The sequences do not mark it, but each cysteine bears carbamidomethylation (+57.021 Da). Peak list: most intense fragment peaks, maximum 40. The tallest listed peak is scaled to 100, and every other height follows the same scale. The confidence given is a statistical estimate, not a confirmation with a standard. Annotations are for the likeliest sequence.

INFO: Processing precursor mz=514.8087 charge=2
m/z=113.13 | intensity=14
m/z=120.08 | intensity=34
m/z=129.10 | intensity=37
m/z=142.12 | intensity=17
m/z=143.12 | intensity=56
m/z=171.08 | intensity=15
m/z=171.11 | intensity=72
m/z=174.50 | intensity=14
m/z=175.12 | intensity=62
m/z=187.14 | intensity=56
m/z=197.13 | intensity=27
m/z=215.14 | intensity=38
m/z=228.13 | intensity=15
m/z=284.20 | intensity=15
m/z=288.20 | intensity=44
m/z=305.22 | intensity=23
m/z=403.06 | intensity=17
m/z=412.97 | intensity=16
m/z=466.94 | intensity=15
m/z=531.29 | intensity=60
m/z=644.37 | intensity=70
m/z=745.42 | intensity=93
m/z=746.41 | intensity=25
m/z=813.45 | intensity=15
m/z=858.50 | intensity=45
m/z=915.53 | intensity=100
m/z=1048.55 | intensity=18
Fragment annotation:
143.12	a2
171.11	b2
175.12	y1
187.14	internal LT-CO
197.13	internal LT-H2O
215.14	internal LT
228.13	internal LN
284.20	b3
288.20	y2
531.29	y4
644.37	y5
745.42	y6
858.50	y7
915.53	y8
Sequence: LGLTLNEIR
Confidence in the match: secure, 99%
Mods: none | Theoretical neutral mass: 1027.6026 Da | Backbone bonds with an ion: 7 of 8 | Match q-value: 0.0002 | Observed mass: 1027.603 Da | Order not shown by the fragments: N6-E7

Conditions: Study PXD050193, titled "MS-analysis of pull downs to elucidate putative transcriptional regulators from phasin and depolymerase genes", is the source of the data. The sample was taken from Cupriavidus necator H16. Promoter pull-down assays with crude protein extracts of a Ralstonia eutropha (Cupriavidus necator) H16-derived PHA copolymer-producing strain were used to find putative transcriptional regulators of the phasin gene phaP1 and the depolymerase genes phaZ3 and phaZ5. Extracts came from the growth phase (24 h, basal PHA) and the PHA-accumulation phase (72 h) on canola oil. The sample: strain: Re2058/pCB113 (derived from H16); material: promoter pull-down eluate from crude protein extract; medium: mineral salts medium with canola oil and urea; treatment: promoter DNA pull-down. Proteins were proteolysed with trypsin. The instrument used was Q Exactive HF. The peak lists were processed by MaxQuant, which moves fragments of known charge to their 1+ m/z.